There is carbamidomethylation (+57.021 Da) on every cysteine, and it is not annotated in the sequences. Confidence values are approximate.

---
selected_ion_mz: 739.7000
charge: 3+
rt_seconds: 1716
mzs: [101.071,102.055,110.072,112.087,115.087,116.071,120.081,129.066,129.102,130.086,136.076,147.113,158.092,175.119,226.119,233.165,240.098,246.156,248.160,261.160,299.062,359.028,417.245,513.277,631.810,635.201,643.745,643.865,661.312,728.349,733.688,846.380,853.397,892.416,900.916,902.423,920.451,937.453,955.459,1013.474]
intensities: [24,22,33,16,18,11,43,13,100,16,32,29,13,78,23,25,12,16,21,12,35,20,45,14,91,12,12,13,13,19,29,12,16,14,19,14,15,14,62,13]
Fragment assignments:
y1	175.119
y3	417.245
y5	661.312
y7	920.451
y10^2+	631.810
b4	513.277
b8	955.459
b15^2+	900.916
y1-17	158.092
b8-18	937.453
b17-17^2+	1013.474
a1	101.071
parent-18^3+	733.688
Imm-E	102.055
Imm-R-17	112.087
Rank 1: QLRDAQQDARDKMEDIER, 90%
Calculated mass: 2216.0604 Da | Precursor mass error: +8.0 ppm | Intensity explained: 45% | Backbone bonds with an ion: 6 of 17 | Protein: Structural maintenance of chromosomes protein 3 (SMC3, Q9UQE7) | Residues: 255-272 | Precursor neutral mass: 2216.078 Da | Order not shown by the fragments: Q1-D4, A5-D8, A9-D11, K12-M13, E14-D15, I16-E17

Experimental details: The material is from Homo sapiens. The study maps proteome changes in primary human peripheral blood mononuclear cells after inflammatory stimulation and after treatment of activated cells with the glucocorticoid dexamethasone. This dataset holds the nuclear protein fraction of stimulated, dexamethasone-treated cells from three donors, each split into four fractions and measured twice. Recorded for this sample: material: peripheral blood mononuclear cells; treatment: inflammatory stimulation plus dexamethasone; extract: nuclear proteins; method: Q Exactive LC-MS/MS. Cleavage enzyme: trypsin. Peptide fragmentation: HCD.